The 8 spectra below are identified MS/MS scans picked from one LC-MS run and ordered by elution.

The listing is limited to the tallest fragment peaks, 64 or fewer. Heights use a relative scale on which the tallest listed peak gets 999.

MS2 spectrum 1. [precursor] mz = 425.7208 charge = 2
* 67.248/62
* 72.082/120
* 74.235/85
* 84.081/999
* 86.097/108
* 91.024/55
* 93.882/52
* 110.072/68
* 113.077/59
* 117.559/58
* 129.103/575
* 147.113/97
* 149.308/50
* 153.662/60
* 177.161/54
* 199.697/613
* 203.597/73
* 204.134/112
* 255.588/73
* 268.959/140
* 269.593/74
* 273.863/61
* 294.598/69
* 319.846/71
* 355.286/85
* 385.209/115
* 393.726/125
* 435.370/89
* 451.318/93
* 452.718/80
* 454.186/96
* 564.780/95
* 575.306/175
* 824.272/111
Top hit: KM[Oxidation]EEIGK (prob. 90%)
Annotation: 84.08 [immonium K-NH3] | 86.10 [immonium L/I] | 129.10 [y1-H2O] | 147.11 [y1] | 204.13 [y2] | 575.31 [y5]

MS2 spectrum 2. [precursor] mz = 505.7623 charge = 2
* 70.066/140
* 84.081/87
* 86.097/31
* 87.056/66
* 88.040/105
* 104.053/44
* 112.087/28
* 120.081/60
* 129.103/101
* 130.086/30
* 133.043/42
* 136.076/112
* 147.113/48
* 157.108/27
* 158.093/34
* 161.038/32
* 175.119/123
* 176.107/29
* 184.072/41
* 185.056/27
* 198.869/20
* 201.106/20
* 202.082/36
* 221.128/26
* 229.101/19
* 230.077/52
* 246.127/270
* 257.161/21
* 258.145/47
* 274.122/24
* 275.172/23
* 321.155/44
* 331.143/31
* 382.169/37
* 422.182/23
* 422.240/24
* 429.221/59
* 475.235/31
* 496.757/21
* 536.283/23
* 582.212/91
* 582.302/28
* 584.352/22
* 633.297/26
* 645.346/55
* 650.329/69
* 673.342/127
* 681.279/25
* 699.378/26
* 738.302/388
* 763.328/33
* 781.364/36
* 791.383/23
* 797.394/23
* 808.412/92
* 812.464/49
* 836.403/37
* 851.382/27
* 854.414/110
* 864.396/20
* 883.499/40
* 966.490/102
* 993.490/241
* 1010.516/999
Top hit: RGGGTPFYR (prob. 99%)
Annotation: 70.07 [immonium P] | 112.09 [immonium R-NH3] | 120.08 [immonium F] | 136.08 [immonium Y] | 157.11 [y1-H2O] | 158.09 [y1-NH3] | 175.12 [y1] | 321.16 [y2-NH3] | 429.22 [b5] | 496.76 [p-H2O 2+] | 582.30 [y4] | 645.35 [a7] | 673.34 [b7] | 797.39 [y7] | 808.41 [a8] | 836.40 [b8] | 854.41 [y8] | 1010.52 [p]
Probable co-eluting peptide: C[Carbamidomethyl]IGVC[Carbamidomethyl]SC[Carbamidomethyl]R, 2+, precursor 506.21. Ions: 274.12 [b2] | 331.14 [b3] | 422.18 [y3] | 582.21 [y4] | 681.28 [y5] | 738.30 [y6] | 851.38 [y7]

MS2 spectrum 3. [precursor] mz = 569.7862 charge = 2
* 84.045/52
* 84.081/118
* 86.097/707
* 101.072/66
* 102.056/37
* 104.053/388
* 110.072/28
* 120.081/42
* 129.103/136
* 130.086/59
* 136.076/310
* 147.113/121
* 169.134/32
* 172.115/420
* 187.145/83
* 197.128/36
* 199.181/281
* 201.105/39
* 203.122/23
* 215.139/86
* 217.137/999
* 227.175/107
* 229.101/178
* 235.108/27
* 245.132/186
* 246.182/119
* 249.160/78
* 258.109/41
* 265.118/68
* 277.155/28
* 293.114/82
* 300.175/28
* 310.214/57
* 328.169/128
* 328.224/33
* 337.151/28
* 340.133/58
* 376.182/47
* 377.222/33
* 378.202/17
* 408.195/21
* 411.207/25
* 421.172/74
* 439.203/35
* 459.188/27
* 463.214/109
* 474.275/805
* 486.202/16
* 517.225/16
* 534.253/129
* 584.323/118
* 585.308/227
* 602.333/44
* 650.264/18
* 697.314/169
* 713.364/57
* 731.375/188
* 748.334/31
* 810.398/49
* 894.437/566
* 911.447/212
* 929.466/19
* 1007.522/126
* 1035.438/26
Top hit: MLYEQPMVK (prob. 99%)
Annotation: 84.05 [immonium E-H2O] | 84.08 [immonium K-NH3] | 86.10 [immonium L/I] | 101.07 [immonium Q] | 102.06 [immonium E] | 104.05 [immonium M] | 129.10 [y1-H2O] | 130.09 [y1-NH3] | 136.08 [immonium Y] | 147.11 [y1] | 201.11 [int PM-CO] | 217.14 [a2] | 229.10 [int PM] | 245.13 [b2] | 246.18 [y2] | 249.16 [int LY-CO] | 258.11 [int EQ] | 265.12 [int YE-CO] | 277.16 [int LY] | 293.11 [int YE] | 328.17 [int PMV] | 377.22 [y3] | 408.20 [b3] | 421.17 [int YEQ] | 474.28 [y4] | 486.20 [int EQPM] | 585.31 [y5-NH3] | 602.33 [y5] | 713.36 [y6-H2O] | 731.38 [y6] | 894.44 [y7] | 1007.52 [y8]
Probable co-eluting peptide: IITLYASNDK, 2+, precursor 569.31. Ions: 227.18 [b2] | 328.22 [b3] | 376.18 [y3] | 463.21 [y4] | 534.25 [y5] | 697.31 [y6] | 810.40 [y7] | 911.45 [y8]

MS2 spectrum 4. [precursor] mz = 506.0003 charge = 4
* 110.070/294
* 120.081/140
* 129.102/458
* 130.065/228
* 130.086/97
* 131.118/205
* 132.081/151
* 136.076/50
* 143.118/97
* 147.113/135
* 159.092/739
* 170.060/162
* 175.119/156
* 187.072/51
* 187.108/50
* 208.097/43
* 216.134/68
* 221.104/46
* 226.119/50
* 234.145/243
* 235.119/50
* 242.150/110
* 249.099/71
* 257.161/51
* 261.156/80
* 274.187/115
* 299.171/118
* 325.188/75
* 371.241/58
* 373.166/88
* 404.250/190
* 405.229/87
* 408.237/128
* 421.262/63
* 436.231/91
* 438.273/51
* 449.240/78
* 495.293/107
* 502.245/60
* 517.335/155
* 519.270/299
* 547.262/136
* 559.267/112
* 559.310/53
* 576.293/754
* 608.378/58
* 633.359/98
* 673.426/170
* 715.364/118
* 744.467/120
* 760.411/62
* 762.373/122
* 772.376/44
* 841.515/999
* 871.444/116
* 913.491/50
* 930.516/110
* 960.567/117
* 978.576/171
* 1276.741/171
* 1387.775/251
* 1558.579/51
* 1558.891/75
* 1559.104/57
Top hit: KTDTLGKGEEEAWGNMVR (prob. 90%)
Annotation: 159.09 [immonium W] | 175.12 [y1] | 257.16 [y2-NH3] | 274.19 [y2] | 405.23 [y3] | 502.25 [y4-NH3] | 519.27 [y4] | 559.27 [y5-NH3] | 559.31 [b5] | 576.29 [y5] | 762.37 [y6]
Probable co-eluting peptide: IQGLQHPAGVIGLSK, 3+, precursor 506.63. Ions: 147.11 [y1] | 234.15 [y2] | 242.15 [b2] | 299.17 [b3] | 404.25 [y4] | 517.34 [y5] | 673.43 [y7] | 744.47 [y8] | 841.52 [y9] | 978.58 [y10] | 1276.74 [y13]

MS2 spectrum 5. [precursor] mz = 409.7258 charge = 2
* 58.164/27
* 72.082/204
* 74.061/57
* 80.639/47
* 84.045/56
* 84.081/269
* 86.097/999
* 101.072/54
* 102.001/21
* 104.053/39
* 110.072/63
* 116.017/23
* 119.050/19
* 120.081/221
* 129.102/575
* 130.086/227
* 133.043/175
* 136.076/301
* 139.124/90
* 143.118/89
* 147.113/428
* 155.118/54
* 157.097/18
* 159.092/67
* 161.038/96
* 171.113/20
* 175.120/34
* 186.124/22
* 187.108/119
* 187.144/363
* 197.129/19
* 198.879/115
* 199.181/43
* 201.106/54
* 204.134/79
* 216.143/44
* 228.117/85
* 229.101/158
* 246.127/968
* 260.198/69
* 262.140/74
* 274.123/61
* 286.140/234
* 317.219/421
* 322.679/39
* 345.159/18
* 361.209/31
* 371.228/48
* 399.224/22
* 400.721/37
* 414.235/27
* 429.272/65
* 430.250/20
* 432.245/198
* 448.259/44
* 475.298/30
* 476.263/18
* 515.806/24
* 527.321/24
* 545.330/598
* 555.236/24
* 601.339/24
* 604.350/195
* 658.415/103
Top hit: LC[Carbamidomethyl]AIVDK (prob. 85%)
Annotation: 72.08 [immonium V] | 84.08 [immonium K-NH3] | 86.10 [immonium L/I] | 129.10 [y1-H2O] | 130.09 [y1-NH3] | 133.04 [immonium C(cam)] | 147.11 [y1] | 246.13 [a2] | 262.14 [y2] | 274.12 [b2] | 345.16 [b3] | 361.21 [y3] | 399.22 [int AIVD] | 400.72 [p-H2O 2+] | 527.32 [y5-H2O] | 545.33 [y5]

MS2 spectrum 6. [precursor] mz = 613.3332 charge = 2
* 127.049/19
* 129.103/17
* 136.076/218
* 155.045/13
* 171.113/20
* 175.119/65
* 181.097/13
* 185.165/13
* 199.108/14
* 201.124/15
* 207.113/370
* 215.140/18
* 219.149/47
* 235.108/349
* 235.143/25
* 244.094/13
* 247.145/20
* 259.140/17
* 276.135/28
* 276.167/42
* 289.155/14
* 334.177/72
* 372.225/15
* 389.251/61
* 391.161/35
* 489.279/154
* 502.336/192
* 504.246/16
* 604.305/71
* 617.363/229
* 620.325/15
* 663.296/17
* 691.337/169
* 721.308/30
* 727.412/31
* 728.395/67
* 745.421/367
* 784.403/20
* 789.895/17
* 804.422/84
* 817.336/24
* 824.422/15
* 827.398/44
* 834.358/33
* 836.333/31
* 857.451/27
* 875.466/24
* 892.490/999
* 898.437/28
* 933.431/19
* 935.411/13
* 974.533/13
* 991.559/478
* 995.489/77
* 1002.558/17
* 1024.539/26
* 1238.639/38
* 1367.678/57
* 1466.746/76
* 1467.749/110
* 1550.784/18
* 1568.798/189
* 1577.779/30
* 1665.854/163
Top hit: AYVFQDILTR (prob. 99%)
Annotation: 136.08 [immonium Y] | 175.12 [y1] | 207.11 [a2] | 215.14 [int LT] | 219.15 [int VF-CO] | 235.11 [b2] | 244.09 [int QD] | 247.15 [int VF] | 259.14 [y2-NH3] | 276.14 [int FQ] | 276.17 [y2] | 334.18 [b3] | 372.23 [y3-NH3] | 389.25 [y3] | 391.16 [int FQD] | 502.34 [y4] | 504.25 [int FQDI] | 617.36 [y5] | 727.41 [y6-H2O] | 728.40 [y6-NH3] | 745.42 [y6] | 875.47 [y7-NH3] | 892.49 [y7] | 974.53 [y8-NH3] | 991.56 [y8]

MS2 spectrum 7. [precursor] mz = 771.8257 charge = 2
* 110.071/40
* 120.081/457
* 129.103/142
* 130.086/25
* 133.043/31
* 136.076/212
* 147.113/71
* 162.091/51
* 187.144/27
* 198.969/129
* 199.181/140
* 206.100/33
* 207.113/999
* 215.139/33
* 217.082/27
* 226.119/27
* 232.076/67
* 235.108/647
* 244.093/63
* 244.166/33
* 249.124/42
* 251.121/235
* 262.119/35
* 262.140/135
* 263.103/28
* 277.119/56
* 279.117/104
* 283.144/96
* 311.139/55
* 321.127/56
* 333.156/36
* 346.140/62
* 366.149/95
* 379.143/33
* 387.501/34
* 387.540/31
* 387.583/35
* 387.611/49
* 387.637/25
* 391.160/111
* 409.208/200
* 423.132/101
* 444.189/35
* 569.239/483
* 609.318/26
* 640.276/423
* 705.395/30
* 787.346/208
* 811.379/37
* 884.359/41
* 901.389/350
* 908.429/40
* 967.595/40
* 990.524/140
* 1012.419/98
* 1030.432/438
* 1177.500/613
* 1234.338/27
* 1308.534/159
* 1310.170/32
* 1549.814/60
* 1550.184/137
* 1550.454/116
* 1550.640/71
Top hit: SFMFENFAC[Carbamidomethyl]FDK (prob. 99%)
Annotation: 120.08 [immonium F] | 129.10 [y1-H2O] | 130.09 [y1-NH3] | 133.04 [immonium C(cam)] | 147.11 [y1] | 207.11 [a2] | 232.08 [int AC[Carbamidomethyl]] | 235.11 [b2] | 244.09 [int EN] | 249.12 [int FE-CO] | 251.12 [int FM-CO] | 262.12 [int NF] | 262.14 [y2] | 263.10 [int FD] | 277.12 [int FE] | 279.12 [int FM] | 333.16 [int NFA] | 366.15 [b3] | 379.14 [int FAC[Carbamidomethyl]] | 391.16 [int FEN] | 409.21 [y3] | 423.13 [int C[Carbamidomethyl]FD] | 569.24 [y4] | 640.28 [y5] | 787.35 [y6] | 884.36 [y7-NH3] | 901.39 [y7] | 1012.42 [y8-H2O] | 1030.43 [y8] | 1177.50 [y9] | 1308.53 [y10]

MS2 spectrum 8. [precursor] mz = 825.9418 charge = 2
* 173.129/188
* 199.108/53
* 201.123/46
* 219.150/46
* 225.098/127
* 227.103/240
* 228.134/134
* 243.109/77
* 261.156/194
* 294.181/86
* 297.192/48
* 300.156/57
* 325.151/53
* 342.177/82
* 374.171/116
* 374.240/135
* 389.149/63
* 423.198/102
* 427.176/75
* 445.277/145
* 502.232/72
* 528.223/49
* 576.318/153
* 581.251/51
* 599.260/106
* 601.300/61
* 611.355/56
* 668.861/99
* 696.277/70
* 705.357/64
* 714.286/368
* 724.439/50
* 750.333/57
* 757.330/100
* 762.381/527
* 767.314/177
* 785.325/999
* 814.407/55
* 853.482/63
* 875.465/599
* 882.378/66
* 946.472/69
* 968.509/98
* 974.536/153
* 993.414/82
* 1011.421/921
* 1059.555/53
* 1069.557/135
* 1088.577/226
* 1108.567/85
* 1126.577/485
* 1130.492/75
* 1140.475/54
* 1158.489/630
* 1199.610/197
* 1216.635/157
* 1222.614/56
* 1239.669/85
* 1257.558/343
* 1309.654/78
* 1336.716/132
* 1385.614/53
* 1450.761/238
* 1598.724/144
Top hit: TVGGPLGTDELGFIFK (prob. 99%)
Annotation: 173.13 [a2] | 201.12 [b2] | 294.18 [y2] | 611.36 [y5] | 668.86 [y12 2+] | 724.44 [y6] | 853.48 [y7] | 968.51 [y8] | 1069.56 [y9] | 1108.57 [y10-H2O] | 1126.58 [y10] | 1239.67 [y11] | 1336.72 [y12] | 1450.76 [y14]
Probable co-eluting peptide: LNLSYIDALEELEK, 2+, precursor 825.44. Ions: 228.13 [b2] | 946.47 [y8] | 1059.56 [y9] | 1222.61 [y10] | 1309.65 [y11]

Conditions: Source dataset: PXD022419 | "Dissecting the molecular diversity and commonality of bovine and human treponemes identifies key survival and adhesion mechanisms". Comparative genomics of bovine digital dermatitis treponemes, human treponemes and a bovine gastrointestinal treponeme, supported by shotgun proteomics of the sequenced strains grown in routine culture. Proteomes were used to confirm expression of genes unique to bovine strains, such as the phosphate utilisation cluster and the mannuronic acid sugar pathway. Enzyme: trypsin. Run on Q Exactive.